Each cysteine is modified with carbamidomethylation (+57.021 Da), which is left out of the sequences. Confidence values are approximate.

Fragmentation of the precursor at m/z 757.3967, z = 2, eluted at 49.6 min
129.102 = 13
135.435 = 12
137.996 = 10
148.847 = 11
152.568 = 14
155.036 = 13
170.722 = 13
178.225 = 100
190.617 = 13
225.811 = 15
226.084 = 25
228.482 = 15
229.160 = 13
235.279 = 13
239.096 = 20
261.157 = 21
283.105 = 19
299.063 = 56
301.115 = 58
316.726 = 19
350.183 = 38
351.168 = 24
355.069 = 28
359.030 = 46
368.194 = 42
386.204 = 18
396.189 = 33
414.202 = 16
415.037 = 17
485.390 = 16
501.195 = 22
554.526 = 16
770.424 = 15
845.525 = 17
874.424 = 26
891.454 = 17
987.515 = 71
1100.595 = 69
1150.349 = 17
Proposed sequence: ENGIILNEQEINK
Confidence: fairly high
Explained intensity: 38%
Protein match: HTH OST-type domain-containing protein (PBANKA_1115200, A0A509AM20)
Protein positions: 923-935
Organism: Plasmodium berghei
Peak identities:
y8: 987.515
y9: 1100.595
b3: 301.115
b4-H2O: 396.189
y7: 874.424
b2-H2O: 226.084
internal NEQE: 501.195
y2: 261.157
b3-H2O: 283.105
a4: 386.204
b4: 414.202
y1-H2O: 129.102

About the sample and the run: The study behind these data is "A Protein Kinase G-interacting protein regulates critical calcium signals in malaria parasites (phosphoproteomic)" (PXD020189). Organism: Plasmodium berghei ANKA. Recorded for this sample: strain: ANKA. Cleaved with trypsin. Spectrometer: Orbitrap Fusion Lumos.